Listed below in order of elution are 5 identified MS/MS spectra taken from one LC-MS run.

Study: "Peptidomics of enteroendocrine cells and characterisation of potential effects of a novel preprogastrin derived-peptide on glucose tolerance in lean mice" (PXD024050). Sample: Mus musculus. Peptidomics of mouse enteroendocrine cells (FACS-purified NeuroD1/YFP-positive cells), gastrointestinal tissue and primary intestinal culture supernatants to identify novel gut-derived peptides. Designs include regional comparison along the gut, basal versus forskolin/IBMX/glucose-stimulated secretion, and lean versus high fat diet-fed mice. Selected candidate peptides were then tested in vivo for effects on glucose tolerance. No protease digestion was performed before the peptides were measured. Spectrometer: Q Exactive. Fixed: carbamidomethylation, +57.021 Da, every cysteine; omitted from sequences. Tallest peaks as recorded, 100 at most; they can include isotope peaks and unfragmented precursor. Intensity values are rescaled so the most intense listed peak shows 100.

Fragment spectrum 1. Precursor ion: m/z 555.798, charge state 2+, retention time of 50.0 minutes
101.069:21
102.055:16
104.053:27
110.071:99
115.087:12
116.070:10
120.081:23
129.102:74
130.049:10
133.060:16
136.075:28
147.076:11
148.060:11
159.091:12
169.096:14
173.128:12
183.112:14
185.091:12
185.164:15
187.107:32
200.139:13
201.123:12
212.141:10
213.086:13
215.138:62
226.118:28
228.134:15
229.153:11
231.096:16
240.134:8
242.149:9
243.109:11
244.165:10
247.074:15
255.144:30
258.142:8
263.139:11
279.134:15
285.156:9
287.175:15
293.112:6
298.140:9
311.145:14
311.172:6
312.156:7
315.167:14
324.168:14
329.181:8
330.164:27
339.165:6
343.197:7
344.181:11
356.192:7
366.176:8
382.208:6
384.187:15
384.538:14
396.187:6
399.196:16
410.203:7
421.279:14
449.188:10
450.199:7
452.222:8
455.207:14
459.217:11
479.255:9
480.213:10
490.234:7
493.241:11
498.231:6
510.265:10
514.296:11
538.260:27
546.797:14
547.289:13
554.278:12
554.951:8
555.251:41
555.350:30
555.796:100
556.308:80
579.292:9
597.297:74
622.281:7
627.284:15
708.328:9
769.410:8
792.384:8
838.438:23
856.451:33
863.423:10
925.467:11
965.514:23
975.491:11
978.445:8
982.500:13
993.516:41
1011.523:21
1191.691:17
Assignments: 255.144 is y2 +HV; 597.297 is y6; 838.438 is y8 +LQ; 925.467 is y9 +S; 982.500 is y10 +G; 514.296 is b5; 769.410 is b8 +PGT; 856.451 is b9 +S; 993.516 is b10 +H; 324.168 is y3-H2O; 579.292 is y6-H2O; 708.328 is y7-NH3; 169.096 is b2-NH3; 975.491 is b10-H2O; 965.514 is a10; 546.797 is precursor-H2O++; 547.289 is precursor-NH3++; 555.796 is precursor++; 240.134 is int GSL-H2O; 258.142 is int GSL; 311.172 is int SLQ-H2O; 329.181 is int SLQ; 384.187 is int QPGT; 101.069 is imm(Q); 110.071 is imm(H)
Assignment: KGSLQPGTSHV
Match confidence: 0.99
Modifications: none | Precursor neutral mass: 1109.581 Da | Order taken from the database: L4-Q5, P6-T8

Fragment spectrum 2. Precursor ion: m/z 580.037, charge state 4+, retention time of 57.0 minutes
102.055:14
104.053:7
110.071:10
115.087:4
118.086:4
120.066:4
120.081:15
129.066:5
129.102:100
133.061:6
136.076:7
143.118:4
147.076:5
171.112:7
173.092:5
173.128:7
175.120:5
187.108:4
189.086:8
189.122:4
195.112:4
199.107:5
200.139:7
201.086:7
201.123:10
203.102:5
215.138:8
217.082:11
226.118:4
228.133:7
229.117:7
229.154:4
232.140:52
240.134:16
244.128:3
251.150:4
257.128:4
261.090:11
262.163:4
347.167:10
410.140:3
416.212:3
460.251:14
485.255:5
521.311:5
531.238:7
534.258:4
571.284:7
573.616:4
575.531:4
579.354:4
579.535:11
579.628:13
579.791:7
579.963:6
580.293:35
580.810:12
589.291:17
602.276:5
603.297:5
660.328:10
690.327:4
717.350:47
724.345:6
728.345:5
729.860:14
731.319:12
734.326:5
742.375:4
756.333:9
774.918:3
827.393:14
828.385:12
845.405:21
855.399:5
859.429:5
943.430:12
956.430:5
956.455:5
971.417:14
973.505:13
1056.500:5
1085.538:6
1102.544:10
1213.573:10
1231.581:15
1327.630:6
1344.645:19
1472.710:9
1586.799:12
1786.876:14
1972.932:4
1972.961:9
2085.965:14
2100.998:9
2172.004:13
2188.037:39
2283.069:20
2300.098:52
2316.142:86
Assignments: 175.120 is y1 +R; 232.140 is y2 +G; 347.167 is y3 +D; 460.251 is y4 +I; 589.291 is y5 +E; 660.328 is y6 +A; 717.350 is y7 +G; 845.405 is y8 +Q; 973.505 is y9 +K; 1102.544 is y10 +E; 1231.581 is y11 +E; 729.860 is y13++ +NL; 1586.799 is y14 +K; 1786.876 is y16 +AE; 1972.961 is y18 +AD; 173.092 is b3++ +KSE; 416.212 is b4 +A; 531.238 is b5 +D; 602.276 is b6 +A; 731.319 is b7 +E; 1472.710 is b13; 534.258 is b14+++ +Q; 2085.965 is b19; 571.284 is y5-H2O; 827.393 is y8-H2O; 828.385 is y8-NH3; 1213.573 is y11-H2O; 1327.630 is y12-NH3; 2172.004 is y20-NH3; 199.107 is b2-NH3; 956.430 is b9-NH3; 728.345 is b13-NH3++; 575.531 is precursor-H2O++++; 129.066 is int GA; 189.086 is int SE-CO; 200.139 is int NL-CO; 201.086 is int EA; 201.123 is int ID-CO; 217.082 is int SE; 228.133 is int NL; 229.117 is int ID; 102.055 is imm(E)
Assignment: KSEADAEKNLEEKQGAEIDGR
Match confidence: 0.99
Modifications: none | Precursor neutral mass: 2316.119 Da | Order taken from the database: K1-E3, N9-L10

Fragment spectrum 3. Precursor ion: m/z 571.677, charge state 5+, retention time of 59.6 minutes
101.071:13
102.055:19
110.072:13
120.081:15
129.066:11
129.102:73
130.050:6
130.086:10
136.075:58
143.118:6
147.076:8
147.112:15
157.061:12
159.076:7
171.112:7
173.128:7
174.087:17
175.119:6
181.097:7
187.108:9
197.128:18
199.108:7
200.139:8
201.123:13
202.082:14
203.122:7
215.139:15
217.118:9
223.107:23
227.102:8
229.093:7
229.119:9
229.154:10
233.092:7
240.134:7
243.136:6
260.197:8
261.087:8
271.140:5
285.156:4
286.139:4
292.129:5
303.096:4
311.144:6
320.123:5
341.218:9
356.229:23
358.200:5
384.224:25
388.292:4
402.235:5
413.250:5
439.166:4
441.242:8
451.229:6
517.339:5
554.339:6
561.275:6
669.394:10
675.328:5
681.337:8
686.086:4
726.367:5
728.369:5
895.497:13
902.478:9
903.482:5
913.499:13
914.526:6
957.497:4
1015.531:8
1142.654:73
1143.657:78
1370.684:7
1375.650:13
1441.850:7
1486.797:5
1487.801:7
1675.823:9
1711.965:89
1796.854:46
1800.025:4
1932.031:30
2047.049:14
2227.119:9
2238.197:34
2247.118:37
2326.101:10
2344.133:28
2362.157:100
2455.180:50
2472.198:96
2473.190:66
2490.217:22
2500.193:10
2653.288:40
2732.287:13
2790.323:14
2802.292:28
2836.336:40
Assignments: 147.112 is y1 +K; 260.197 is y2 +L; 388.292 is y3 +K; 517.339 is y4 +E; 1675.823 is y13; 902.478 is y14++ +K; 1932.031 is y15 +K; 2047.049 is y16 +D; 2247.118 is y18 +AE; 2362.157 is y19 +D; 2490.217 is y20 +Q; 2653.288 is y21 +Y; 202.082 is b2 +NS; 129.102 is y1-H2O; 130.086 is y1-NH3; 1015.531 is y16-NH3++; 2344.133 is y19-H2O; 2472.198 is y20-H2O; 174.087 is a2; 101.071 is imm(Q); 102.055 is imm(E); 136.075 is imm(Y); 2473.190 is y20-H2O isotope
Assignment: NSYQDAEDKKKEEKEEEEQEKLK
Match confidence: 0.99
Modifications: none | Precursor neutral mass: 2853.349 Da | Order taken from the database: N1-S2, A6-E7, K11-Q19

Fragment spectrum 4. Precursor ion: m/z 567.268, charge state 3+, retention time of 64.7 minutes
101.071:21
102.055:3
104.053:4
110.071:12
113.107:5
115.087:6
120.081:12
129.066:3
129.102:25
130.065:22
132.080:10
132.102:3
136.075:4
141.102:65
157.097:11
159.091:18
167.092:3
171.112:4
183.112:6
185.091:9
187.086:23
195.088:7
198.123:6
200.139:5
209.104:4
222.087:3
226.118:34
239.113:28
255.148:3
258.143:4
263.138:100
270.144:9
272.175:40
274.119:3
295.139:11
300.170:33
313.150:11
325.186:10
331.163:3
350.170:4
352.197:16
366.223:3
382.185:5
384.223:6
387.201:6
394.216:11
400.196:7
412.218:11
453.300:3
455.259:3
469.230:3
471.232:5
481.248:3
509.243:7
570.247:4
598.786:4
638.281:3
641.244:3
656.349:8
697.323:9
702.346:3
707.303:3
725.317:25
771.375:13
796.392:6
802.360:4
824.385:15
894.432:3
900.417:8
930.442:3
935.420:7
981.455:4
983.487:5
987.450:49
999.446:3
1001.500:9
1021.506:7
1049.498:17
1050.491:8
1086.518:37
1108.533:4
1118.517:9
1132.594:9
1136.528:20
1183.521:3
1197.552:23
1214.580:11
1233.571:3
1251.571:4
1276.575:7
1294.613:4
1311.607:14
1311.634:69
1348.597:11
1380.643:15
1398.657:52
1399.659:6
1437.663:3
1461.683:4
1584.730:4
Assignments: 263.138 is y2 +PF; 350.170 is y3 +S; 1348.597 is y12; 1461.683 is y13 +L; 239.113 is b2 +TH; 352.197 is b3 +L; 1437.663 is b13; 104.053 is imm(M); 110.071 is imm(H); 120.081 is imm(F)
Assignment: THLPTAMMDHSKSPF
Match confidence: 0.90
Modifications: none | Precursor neutral mass: 1698.782 Da | Order taken from the database: T1-H2, P4-K12, P14-F15
Further peaks fit a co-eluting peptide: LWSPQVSEDGKAHPF (3+, m/z 566.61): 300.170 is b2; 387.201 is b3; 400.196 is y3; 471.232 is y4; 656.349 is y6; 771.375 is y7; 900.417 is y8; 987.450 is y9; 1086.518 is y10; 1214.580 is y11; 1311.634 is y12; 1398.657 is y13; 1584.730 is y14

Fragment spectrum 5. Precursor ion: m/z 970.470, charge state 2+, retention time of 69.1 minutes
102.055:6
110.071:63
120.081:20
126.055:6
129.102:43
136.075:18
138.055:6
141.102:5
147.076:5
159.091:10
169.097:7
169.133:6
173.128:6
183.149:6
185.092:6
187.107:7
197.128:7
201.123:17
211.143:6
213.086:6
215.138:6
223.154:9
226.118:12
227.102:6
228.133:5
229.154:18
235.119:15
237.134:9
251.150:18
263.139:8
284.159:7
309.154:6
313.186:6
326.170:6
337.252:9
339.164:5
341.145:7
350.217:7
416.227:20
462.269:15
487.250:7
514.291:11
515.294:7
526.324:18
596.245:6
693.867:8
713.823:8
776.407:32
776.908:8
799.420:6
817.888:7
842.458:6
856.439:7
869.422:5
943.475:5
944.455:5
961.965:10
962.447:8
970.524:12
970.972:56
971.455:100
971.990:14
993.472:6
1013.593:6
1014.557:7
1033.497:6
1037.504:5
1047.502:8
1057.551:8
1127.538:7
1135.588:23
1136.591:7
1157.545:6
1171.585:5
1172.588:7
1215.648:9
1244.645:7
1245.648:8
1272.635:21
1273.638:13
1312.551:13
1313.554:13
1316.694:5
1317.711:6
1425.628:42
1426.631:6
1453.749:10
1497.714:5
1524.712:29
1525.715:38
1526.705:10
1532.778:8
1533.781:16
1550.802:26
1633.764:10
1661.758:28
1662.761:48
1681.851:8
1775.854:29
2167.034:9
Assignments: 416.227 is y3 +HLF; 1013.593 is y9; 1215.648 is y11 +SD; 1316.694 is y12 +T; 1453.749 is y13 +H; 1550.802 is y14 +P; 1312.551 is b12; 1425.628 is b13 +I; 1524.712 is b14 +V; 1661.758 is b15 +H; 1532.778 is y14-H2O; 1533.781 is y14-NH3; 1633.764 is a15; 961.965 is precursor-NH3++; 350.217 is int IVH; 110.071 is imm(H); 120.081 is imm(F); 136.075 is imm(Y); 1313.554 is b12 isotope; 1426.631 is b13 isotope; 1525.715 is b14 isotope; 1526.705 is b14 2nd isotope; 1662.761 is b15 isotope
Assignment: (pyro)-QYDPHTSDGRTAIVHLF
Match confidence: 0.99
Modifications: cyclisation to pyroglutamate on the N-terminus | Precursor neutral mass: 1938.925 Da | Order taken from the database: Q1-D3, S7-D8, G9-A12, L16-F17